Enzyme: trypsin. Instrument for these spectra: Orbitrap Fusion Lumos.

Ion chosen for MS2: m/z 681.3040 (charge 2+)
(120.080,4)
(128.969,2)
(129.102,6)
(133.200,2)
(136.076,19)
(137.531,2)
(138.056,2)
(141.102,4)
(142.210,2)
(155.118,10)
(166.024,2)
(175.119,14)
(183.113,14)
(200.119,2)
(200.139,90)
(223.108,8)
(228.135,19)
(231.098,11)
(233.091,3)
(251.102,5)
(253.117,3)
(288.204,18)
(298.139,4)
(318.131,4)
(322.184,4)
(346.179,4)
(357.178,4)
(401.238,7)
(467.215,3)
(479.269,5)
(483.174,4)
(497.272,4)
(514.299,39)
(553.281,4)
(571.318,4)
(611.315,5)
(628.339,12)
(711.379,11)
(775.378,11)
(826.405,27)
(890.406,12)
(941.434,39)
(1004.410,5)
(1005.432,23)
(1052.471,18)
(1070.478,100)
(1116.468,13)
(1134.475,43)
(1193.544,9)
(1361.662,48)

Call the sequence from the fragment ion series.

The precursor ion at m/z 681.3040 carries charge 2+, so its neutral mass is 1360.593 Da.

The y series is read from the C-terminus and starts from water plus a proton (19.018):
y1 175.119: +156.101 = R
y2 288.204: +113.085 = L/I
y4 514.299: +226.095 = a gap (could be E + P, in either order)
y5 628.339: +114.040 = N
y6 775.378: +147.039 = M(+15.99)
y7 890.406: +115.028 = D
y8 1005.432: +115.026 = D
y9 1134.475: +129.043 = E
From the last y ion to the whole peptide (MH+): 227.13 = a gap (could be A + R, or L/I + N, or Q + V, in either order)

The b series goes from the N-terminus, and its starting value is a proton (1.007):
b2 228.135: +227.128 = a gap (could be A + R, or L/I + N, or Q + V, in either order)
b3 357.178: +129.043 = E

So far the sequence reads [227.128]EDDM[Oxidation]N[226.095]LR, with masses in place of the unread parts. Mass does not tell L from I, so L stands for either.

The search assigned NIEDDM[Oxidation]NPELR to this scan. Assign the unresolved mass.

The gap of 227.128 is NI, calculated 227.127.
The gap of 226.095 is PE, calculated 226.095.
The peptide's calculated mass is 1360.593 Da.

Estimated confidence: very strong, 99%
Annotated peaks: y1 = 175.119, a2 = 200.139, b2 = 228.135, y2 = 288.204, b3 = 357.178, y4-NH3 = 497.272, y4 = 514.299, y5-NH3 = 611.315, y5 = 628.339, y6-CH4SO = 711.379, y6 = 775.378, y7-CH4SO = 826.405, y7 = 890.406, y8-CH4SO = 941.434, y8 = 1005.432, y9-CH4SO = 1070.478, y9-H2O = 1116.468, y9 = 1134.475